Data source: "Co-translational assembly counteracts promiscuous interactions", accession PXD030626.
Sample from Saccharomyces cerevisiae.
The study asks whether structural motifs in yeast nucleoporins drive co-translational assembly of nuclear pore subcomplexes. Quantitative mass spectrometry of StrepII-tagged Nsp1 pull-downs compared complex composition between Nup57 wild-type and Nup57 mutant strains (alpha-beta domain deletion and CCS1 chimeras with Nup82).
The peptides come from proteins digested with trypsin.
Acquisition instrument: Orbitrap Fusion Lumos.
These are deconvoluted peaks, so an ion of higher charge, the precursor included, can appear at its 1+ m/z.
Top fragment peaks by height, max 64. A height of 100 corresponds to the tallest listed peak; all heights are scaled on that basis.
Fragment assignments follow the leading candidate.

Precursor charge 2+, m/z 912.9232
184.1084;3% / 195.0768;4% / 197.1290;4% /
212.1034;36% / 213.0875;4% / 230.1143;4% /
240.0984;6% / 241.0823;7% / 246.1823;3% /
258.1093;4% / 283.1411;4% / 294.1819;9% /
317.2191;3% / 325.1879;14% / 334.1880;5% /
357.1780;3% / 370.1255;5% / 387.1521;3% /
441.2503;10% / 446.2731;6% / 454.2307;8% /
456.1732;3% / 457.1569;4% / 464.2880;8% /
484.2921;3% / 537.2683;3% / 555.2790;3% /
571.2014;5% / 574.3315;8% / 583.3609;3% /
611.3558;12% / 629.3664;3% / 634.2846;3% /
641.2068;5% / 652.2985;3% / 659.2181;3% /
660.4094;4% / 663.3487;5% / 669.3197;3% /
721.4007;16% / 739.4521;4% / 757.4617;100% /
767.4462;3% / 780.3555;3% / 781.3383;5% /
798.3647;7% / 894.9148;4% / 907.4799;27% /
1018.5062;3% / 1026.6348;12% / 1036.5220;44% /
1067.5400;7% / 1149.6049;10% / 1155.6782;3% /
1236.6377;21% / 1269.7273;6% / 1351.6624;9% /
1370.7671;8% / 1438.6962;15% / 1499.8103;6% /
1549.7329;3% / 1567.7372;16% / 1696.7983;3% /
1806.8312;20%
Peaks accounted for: 446.2731: y4+, 574.3315: y5+, 721.4007: y6+, 907.4799: y7+, 1036.5220: y8+, 1149.6049: y9+, 1236.6377: y10+, 1351.6624: y11+, 1438.6962: y12+, 1567.7372: y13+, 1696.7983: y14+, 258.1093: b2+, 387.1521: b3+, 1018.5062: y8-H2O+, 1549.7329: y13-H2O+, 240.0984: b2-H2O+, 241.0823: b2-NH3+, 370.1255: b3-NH3+, 456.1732: b4-H2O+, 457.1569: b4-NH3+, 571.2014: b5-H2O+, 659.2181: b6-NH3+, 230.1143: a2+
Rank 1: QEESDSIEWFQSALR (almost certain)
Modified residues: none; Chemical formula: C79H117N21O29; Calculated mass: 1823.8326 Da; Matched intensity: 39%; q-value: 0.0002; Protein: Superkiller protein 3 (SKI3, P17883); Position in protein: 716-730; Organism: Saccharomyces cerevisiae; Order not shown by the fragments: S12-R15